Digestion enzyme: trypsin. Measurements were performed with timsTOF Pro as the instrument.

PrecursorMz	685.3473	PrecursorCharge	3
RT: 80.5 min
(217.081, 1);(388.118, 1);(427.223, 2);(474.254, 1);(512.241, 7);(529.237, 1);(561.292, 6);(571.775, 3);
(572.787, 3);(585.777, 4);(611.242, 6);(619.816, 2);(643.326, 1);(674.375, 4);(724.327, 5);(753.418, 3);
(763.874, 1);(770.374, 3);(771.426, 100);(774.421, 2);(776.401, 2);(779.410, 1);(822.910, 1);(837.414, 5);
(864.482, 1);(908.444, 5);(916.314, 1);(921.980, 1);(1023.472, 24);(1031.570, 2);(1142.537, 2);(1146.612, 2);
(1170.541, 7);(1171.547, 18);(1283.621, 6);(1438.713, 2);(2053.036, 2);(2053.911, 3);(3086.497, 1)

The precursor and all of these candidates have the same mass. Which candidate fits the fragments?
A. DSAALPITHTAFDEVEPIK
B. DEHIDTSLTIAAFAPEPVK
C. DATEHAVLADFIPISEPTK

Best fit: C

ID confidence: 0.90
Peak annotations:
y4	474.254
y5	561.292
y6	674.375
y7	771.426
y9	1031.570
y10	1146.612
b7	724.327
b8	837.414
b9	908.444
b10	1023.472
b10++	512.241
b11	1170.541
b11++	585.777
b12	1283.621
y7-H2O	753.418
int(SE)	217.081